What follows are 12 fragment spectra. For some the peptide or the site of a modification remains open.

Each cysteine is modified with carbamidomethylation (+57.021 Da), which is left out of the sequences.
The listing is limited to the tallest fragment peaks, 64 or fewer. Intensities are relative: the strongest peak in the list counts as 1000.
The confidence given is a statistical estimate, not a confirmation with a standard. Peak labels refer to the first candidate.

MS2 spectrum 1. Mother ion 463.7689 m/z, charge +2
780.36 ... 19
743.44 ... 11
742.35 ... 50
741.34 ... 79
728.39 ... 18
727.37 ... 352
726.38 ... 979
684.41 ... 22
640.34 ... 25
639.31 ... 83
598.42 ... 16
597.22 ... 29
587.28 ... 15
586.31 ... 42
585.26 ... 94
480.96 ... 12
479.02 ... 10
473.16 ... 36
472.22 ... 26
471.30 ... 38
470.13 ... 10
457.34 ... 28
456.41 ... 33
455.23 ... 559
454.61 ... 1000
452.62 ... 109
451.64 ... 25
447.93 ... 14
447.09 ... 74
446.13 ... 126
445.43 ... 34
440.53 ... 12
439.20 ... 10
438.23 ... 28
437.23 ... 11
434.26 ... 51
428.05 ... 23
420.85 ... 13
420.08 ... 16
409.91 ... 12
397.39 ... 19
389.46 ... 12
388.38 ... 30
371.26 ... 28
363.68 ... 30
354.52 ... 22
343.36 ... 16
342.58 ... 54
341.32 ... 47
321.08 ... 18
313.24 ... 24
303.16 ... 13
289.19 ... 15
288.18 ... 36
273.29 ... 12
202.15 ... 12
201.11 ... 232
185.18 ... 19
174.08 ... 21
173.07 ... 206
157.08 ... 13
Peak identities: y6 (639.31), y7 (726.38), y7++ (363.68), b2 (201.11), b3 (288.18), b5 (473.16), a2 (173.07), p-H2O++ (454.61), y6 M+1 (640.34), y7 M+1 (727.37)
Match: SLSGQPPIK
Reliability: 98%
Elemental formula: C41H71N11O13; Monoisotopic mass: 925.5233 Da; Mass error: -0.0 ppm; Explained intensity: 59%; Order taken from the database: S1-L2, G4-Q5, P6-K9

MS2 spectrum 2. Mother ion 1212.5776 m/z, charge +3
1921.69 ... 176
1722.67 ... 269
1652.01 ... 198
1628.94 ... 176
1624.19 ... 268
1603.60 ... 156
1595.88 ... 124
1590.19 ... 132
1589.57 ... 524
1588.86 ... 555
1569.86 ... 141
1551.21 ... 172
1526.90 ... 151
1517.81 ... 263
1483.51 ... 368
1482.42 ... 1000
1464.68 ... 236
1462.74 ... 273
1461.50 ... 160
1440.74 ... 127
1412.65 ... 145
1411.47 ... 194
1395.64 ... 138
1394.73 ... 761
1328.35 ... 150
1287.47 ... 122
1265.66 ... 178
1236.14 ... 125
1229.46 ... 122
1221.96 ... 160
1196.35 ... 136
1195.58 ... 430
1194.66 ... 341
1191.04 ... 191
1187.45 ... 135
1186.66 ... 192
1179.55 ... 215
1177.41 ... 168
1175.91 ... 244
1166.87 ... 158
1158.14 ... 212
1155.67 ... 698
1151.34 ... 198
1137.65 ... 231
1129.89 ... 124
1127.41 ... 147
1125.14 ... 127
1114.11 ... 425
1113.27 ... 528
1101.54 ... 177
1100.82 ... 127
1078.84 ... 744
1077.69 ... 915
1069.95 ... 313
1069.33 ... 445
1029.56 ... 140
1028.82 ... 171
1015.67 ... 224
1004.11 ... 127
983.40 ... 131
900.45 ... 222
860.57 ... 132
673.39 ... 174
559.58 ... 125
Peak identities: y5 (559.58), y6 (673.39), y19++ (1077.69), y20++ (1113.27), y21++ (1186.66), y29++ (1551.21), b14 (1411.47), b30++ (1588.86), b31++ (1624.19), y13-H2O (1440.74), b15-H2O (1464.68), a12 (1179.55), y9 or y18++ (1028.82), b28++ or b15 (1482.42), b14 M+1 (1412.65)
Match: YGQDATNVGDEGGFAPNIQENMEGLELLNVAIEK
Reliability: 60%
Not ruled out: other (confidence 40%)

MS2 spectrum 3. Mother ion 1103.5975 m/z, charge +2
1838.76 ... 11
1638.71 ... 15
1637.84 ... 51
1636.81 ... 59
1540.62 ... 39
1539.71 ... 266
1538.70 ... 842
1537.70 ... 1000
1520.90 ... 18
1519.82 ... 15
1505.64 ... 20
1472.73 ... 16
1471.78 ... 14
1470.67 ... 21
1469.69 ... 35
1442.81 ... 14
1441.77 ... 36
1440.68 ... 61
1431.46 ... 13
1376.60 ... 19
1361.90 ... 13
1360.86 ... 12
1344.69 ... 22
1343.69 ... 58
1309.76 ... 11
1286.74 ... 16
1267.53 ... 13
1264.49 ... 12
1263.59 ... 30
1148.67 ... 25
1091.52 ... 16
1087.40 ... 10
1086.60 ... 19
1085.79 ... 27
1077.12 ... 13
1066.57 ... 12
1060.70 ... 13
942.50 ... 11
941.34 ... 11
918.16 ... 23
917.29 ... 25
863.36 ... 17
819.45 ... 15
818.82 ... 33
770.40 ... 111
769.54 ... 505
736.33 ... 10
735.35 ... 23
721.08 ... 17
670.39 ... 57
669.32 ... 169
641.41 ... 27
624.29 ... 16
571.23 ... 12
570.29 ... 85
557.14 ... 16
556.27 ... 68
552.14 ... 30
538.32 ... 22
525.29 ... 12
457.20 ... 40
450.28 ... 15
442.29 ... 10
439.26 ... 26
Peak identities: y7 (735.35), y13 (1343.69), y14 (1440.68), y15 (1537.70), y15++ (769.54), y16 (1636.81), y16++ (818.82), b4 (457.20), b5 (570.29), b6 (669.32), b4-H2O (439.26), b5-H2O (552.14), a6 (641.41), b5 M+1 (571.23), b6 M+1 (670.39), y7 M+1 (736.33), y14 M+1 (1441.77), y15 M+1 (1538.70), y16 M+1 (1637.84)
Match: EVIDIVPPGPELIVSEGESVK
Reliability: 90%
Elemental formula: C99H164N22O34; Monoisotopic mass: 2205.1780 Da; Mass error: +1.1 ppm; Explained intensity: 73%; Order taken from the database: E1-D4, G9-V14, S15-K21

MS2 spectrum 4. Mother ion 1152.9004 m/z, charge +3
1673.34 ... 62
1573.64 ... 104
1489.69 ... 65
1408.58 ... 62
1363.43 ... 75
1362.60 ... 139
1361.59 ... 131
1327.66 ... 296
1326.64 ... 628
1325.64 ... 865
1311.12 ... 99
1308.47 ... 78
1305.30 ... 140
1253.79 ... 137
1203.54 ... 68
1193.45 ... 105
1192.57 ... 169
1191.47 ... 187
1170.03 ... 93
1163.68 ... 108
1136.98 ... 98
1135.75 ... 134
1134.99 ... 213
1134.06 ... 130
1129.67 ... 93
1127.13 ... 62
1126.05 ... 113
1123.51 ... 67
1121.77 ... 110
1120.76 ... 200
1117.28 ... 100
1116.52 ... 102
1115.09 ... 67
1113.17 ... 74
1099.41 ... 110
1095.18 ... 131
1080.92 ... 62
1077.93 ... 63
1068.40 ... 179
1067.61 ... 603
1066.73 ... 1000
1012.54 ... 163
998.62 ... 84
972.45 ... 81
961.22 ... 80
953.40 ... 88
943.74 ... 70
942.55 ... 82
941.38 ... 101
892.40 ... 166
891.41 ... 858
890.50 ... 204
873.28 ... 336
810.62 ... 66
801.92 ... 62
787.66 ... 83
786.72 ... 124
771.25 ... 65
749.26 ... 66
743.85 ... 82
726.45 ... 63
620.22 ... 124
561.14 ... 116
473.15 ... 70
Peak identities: y8 (890.50), y11 (1191.47), y13 (1361.59), y15++ (786.72), y18++ (961.22), y21++ (1066.73), y25++ (1311.12), b14 (1325.64), b24++ (1134.06), y11 M+1 (1192.57), b14 M+1 (1326.64), y13 M+1 (1362.60)
Match: VGGGPLGEGLDPIYPGGSFDPLGLADDPDAFAELK
Reliability: 60%
Not ruled out: other (confidence 40%)

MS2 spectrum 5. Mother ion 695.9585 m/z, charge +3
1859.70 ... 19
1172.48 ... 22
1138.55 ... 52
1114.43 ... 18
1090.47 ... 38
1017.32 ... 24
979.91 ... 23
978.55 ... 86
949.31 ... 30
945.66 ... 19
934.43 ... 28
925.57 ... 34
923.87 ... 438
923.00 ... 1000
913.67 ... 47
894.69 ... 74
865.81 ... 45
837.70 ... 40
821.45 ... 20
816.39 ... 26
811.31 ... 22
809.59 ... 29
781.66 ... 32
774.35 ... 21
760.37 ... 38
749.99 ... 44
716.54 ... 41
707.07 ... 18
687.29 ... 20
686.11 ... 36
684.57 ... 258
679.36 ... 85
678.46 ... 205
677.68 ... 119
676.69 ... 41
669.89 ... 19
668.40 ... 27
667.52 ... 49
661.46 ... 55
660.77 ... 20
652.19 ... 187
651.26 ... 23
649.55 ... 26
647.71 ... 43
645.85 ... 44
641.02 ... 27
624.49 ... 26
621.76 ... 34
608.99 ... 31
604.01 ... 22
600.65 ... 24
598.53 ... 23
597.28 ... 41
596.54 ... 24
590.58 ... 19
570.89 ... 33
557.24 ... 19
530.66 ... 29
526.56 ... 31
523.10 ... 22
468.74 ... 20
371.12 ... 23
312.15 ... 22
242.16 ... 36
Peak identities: y16++ (865.81), y17++ (894.69), y18++ (923.00), b2 (242.16)
Match: LQGGGGGEEEEEEESEHAGR
Reliability: 90%
Elemental formula: C81H124N26O39; Monoisotopic mass: 2084.8519 Da; Mass error: +0.8 ppm; Explained intensity: 28%; Order taken from the database: L1-Q2, G5-R20

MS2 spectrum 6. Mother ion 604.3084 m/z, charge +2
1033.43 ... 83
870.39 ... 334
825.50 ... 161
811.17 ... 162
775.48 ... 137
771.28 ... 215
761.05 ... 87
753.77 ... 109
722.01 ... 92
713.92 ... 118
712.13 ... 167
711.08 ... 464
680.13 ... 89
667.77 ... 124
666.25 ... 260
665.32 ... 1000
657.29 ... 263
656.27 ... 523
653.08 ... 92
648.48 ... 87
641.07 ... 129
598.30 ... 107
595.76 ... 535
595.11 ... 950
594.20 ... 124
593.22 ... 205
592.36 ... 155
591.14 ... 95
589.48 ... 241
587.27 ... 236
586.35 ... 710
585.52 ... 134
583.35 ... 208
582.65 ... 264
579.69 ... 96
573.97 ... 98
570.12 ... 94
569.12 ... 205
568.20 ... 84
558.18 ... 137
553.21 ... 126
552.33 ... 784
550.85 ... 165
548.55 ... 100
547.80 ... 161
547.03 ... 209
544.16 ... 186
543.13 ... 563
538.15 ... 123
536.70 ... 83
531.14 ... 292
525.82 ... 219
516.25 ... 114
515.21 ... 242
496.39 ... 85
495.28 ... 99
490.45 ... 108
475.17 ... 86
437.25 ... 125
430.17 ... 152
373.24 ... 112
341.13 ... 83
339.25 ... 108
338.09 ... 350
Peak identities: y2 (338.09), y3 (437.25), y4 (552.33), y5 (665.32), y8++ (475.17), b4 (430.17), b5 (543.13), b6 (656.27), b7 (771.28), b8 (870.39), b9 (1033.43), p-H2O++ (595.11), b5 M+1 (544.16), y4 M+1 (553.21), b6 M+1 (657.29), y5 M+1 (666.25)
Match: (-17.03)-QFNGLLDVYR
Reliability: 99%
Elemental formula: C56H82N14O16; Monoisotopic mass: 1206.6033 Da; Mass error: -0.9 ppm; Explained intensity: 43%; Order taken from the database: Q1-F2, N3-G4

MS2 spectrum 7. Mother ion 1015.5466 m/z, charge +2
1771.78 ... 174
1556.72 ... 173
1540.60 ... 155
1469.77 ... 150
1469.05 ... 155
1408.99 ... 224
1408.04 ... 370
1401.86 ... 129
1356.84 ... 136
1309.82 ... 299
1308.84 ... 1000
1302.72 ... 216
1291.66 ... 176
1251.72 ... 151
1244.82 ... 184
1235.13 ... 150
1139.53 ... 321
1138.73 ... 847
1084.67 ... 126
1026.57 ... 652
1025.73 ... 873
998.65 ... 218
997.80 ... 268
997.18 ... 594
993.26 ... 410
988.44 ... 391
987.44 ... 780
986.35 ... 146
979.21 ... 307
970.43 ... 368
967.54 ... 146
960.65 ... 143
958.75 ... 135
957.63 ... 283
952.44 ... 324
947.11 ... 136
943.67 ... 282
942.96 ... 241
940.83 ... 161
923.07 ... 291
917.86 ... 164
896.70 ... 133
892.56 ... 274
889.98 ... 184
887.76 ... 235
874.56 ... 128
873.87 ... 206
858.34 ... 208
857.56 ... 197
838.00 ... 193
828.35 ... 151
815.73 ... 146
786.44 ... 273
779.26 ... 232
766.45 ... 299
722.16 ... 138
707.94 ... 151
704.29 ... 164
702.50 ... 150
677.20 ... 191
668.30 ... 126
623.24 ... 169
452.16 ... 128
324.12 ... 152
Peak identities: y7 (786.44), y8 (857.56), y10 (1025.73), y11 (1138.73), y12 (1251.72), y13 (1308.84), y14 (1408.04), b6 (623.24), b7 (722.16), b8 (779.26), b9 (892.56), b13 (1244.82), b7-H2O (704.29), b9-H2O (874.56), b10-H2O (987.44), b11-H2O (1084.67), b10-H2O M+1 (988.44), y10 M+1 (1026.57), y13 M+1 (1309.82), y14 M+1 (1408.99)
Match: TSEM(+15.99)SAVGLLPAALQGIDIK
Reliability: 90%
Elemental formula: C88H152N22O30S; Monoisotopic mass: 2029.0765 Da; Mass error: +1.0 ppm; Explained intensity: 45%; Order taken from the database: T1-A6, P11-A12, L14-K20

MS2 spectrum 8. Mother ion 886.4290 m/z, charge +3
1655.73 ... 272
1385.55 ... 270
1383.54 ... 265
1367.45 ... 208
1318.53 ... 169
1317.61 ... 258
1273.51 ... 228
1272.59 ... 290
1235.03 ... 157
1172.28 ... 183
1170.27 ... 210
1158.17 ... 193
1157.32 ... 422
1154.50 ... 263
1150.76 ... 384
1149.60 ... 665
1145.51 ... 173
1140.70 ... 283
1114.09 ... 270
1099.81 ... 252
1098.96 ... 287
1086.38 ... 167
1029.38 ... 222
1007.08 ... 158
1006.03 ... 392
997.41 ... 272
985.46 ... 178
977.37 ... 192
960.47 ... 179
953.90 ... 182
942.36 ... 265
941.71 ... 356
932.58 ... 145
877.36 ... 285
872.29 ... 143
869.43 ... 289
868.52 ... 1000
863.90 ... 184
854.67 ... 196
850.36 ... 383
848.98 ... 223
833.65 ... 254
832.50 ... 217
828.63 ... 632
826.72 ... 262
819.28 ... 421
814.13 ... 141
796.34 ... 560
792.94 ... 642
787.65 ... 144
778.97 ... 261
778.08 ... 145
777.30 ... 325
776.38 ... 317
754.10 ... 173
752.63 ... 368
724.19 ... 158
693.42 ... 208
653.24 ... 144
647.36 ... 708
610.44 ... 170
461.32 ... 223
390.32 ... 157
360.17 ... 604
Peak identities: y3 (360.17), y4 (461.32), y5 (647.36), y6 (776.38), b9 (1029.38), b10 (1086.38), b11 (1157.32), b13 (1385.55), b15++ (792.94), b16 (1655.73), b16++ (828.63), b18++ (941.71), b19++ (1006.03), b20++ (1098.96), b21++ (1149.60), y8-NH3 (985.46), y20-H2O++ (1114.09), b16-H2O++ (819.28), b18-H2O++ (932.58), b21-H2O++ (1140.70), y12++ or b13++ (693.42), y16++ or y7-NH3 (872.29), y11 or b12 (1272.59), b11 M+1 (1158.17)
Match: AVELDQEEDGADIQAALLEWTGQR
Reliability: 90%
Elemental formula: C113H177N31O43; Monoisotopic mass: 2656.2617 Da; Mass error: +1.3 ppm; Explained intensity: 45%; Order taken from the database: A1-D9, D12-I13, Q14-A15, G22-R24

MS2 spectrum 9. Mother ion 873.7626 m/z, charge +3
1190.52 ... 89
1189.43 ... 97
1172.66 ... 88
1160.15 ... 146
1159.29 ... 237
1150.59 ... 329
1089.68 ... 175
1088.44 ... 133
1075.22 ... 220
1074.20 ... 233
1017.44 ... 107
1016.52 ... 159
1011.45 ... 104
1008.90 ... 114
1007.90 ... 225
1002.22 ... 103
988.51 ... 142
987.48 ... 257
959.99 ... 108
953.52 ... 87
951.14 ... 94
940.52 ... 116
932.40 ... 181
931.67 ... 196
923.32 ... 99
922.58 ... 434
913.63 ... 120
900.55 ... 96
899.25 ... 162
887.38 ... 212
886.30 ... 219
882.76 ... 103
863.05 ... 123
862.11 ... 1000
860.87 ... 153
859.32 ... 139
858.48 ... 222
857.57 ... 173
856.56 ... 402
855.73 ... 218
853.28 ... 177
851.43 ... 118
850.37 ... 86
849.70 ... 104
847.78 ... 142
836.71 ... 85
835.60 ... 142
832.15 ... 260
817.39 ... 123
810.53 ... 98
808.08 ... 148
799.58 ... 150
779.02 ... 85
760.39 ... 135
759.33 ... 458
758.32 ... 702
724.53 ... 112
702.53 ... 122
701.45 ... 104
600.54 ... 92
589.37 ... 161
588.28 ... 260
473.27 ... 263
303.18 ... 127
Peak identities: y3 (303.18), y5 (473.27), y6 (588.28), y7 (701.45), y8 (758.32), y9 (886.30), y10 (987.48), y11 (1088.44), y12 (1189.43), y14++ (724.53), y17++ (860.87), b18++ (931.67), b19++ (959.99), b20++ (1016.52), b21++ (1074.20), b23++ (1159.29), b17-H2O++ (858.48), b18-H2O++ (922.58), y10 M+1 (988.51), y12 M+1 (1190.52)
Match: VDKGTVDLAGTDEETTTQGLDGLGAR
Reliability: 99%
Elemental formula: C107H179N31O45; Monoisotopic mass: 2618.2671 Da; Mass error: -0.4 ppm; Explained intensity: 36%; Order taken from the database: V1-A9, G10-D12, G22-L23, G24-R26

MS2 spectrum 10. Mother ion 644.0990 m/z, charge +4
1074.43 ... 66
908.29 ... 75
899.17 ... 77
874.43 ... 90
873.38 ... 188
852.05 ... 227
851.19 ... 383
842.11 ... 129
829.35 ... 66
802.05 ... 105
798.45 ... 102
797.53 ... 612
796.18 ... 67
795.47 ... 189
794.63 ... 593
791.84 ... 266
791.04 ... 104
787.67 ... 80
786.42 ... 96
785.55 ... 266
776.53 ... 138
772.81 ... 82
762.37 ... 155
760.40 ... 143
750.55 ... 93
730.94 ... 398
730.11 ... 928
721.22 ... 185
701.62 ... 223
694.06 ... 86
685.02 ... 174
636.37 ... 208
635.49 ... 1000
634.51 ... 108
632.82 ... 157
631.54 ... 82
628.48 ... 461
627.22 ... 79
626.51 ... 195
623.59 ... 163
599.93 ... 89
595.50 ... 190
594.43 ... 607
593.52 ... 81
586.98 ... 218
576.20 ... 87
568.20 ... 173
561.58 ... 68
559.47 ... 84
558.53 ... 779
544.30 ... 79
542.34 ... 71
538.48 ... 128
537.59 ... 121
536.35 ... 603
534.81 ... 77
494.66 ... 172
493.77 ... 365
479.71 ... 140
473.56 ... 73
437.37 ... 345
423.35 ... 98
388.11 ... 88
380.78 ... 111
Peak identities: y4 (388.11), y10 (1074.43), y11++ (594.43), y13++ (701.62), y14++ (730.11), y15++ (794.63), y16++ (851.19), y22+++ (797.53), b7 (760.40), b7++ (380.78), b8 (873.38), b8++ (437.37), b9++ (493.77), b10++ (558.53), b11++ (586.98), b13++ (694.06), b14++ (750.55), b12-H2O++ (628.48), b13-H2O++ (685.02), b8 M+1 (874.43)
Match: ALSDHHVLLEGTLLKPNM(+15.99)VTPGSK
Reliability: 90%
Elemental formula: C113H189N31O35S; Monoisotopic mass: 2572.3683 Da; Mass error: -0.5 ppm; Explained intensity: 48%; Order taken from the database: A1-L2, S3-V7, T12-L13, K15-T20, P21-K24

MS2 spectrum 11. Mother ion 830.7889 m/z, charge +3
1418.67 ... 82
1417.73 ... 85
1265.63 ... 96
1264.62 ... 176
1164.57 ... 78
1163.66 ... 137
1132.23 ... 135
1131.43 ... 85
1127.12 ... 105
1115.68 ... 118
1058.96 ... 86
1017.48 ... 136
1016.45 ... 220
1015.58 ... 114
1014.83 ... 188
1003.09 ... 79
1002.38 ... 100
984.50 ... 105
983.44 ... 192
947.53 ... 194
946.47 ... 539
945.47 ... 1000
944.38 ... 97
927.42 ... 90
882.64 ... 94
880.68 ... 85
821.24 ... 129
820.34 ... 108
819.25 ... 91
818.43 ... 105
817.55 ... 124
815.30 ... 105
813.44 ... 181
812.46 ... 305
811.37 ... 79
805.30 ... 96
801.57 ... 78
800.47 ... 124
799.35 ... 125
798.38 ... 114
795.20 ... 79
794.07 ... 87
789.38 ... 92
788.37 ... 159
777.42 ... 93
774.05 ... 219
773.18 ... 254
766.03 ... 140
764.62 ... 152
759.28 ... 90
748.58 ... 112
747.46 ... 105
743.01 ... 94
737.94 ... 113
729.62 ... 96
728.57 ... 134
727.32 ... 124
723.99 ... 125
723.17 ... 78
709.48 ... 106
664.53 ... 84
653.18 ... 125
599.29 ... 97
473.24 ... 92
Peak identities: y7 (747.46), y9 (945.47), y9++ (473.24), y10 (1016.45), y11 (1163.66), y12 (1264.62), y15++ (805.30), y17++ (882.64), y19++ (1003.09), y22++ (1131.43), b6 (599.29), b7 (727.32), b13++ (664.53), b14++ (737.94), y9-H2O (927.42), y10 M+1 (1017.48), y11 M+1 (1164.57), y12 M+1 (1265.63)
Match: VETGVLKPGM(+15.99)VVTFAPTGLTTEVK
Reliability: 99%
Elemental formula: C112H188N26O35S; Monoisotopic mass: 2489.3451 Da; Mass error: -0.1 ppm; Explained intensity: 32%; Order taken from the database: V1-E2, T3-V5, P8-G9, M10-V12, P16-T17, G18-K24

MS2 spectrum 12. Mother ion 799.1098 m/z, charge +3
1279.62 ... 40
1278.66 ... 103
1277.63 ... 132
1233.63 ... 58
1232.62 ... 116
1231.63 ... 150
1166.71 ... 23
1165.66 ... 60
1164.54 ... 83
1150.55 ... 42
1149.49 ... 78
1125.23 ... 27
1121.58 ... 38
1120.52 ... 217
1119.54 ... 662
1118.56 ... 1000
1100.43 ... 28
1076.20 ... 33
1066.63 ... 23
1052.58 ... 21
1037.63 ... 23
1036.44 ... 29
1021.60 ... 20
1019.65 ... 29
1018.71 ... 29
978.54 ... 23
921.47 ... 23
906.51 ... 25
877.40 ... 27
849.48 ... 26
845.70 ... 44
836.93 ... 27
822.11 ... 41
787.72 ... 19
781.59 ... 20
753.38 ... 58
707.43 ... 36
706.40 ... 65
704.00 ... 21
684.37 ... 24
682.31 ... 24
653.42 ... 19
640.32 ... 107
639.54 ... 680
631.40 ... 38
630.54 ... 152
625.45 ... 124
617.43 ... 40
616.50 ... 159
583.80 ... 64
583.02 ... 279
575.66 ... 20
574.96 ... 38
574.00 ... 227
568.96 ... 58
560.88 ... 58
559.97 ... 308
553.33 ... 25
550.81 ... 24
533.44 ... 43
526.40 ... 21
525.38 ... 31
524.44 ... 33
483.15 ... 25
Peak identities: y6 (706.40), y8 (906.51), y9 (1021.60), y10 (1118.56), y10++ (559.97), y11 (1231.63), y11++ (616.50), y15++ (822.11), b5 (553.33), b6 (682.31), b7 (753.38), b11 (1164.54), b11++ (583.02), b12 (1277.63), b12++ (639.54), b11-H2O++ (574.00), b12-H2O++ (630.54), y6 M+1 (707.43), y10 M+1 (1119.54), b11 M+1 (1165.66), y11 M+1 (1232.62), b12 M+1 (1278.66)
Match: KPVDIEAPQSVLPDTVFEAIVK
Reliability: 99%
Elemental formula: C110H179N25O34; Monoisotopic mass: 2394.3046 Da; Mass error: +1.2 ppm; Explained intensity: 72%; Order taken from the database: K1-I5, P8-V11, T15-V16, F17-K22

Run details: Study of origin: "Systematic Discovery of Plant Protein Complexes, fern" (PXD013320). The material is from Ceratopteris richardii. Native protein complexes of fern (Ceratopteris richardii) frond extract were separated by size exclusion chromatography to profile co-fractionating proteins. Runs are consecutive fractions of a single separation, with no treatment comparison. Enzyme used for proteolysis: trypsin. Measured on Orbitrap Fusion. MS2 resolution: low (0.5 m/z tolerance).